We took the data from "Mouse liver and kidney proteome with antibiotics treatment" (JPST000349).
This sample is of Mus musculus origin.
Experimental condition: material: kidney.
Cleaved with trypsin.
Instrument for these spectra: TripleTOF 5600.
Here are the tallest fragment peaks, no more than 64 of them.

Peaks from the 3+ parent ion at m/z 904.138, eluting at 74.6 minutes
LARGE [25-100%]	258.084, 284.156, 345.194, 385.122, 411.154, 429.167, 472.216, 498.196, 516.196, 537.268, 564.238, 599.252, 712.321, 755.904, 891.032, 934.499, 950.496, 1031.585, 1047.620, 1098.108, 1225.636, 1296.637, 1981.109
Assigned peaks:
  934.499 y7
  1031.585 y8 +P
  1225.636 y10 +GH
  1098.108 y20++
  429.167 b4
  516.196 b5 +S
  411.154 b4-H2O
  712.321 b7-H2O
Rank 1: (-17.03)-QDTTSTIISIASNVAGHPLVWDFVR
Chance of being right: 0.60
Observed mass: 2709.392 Da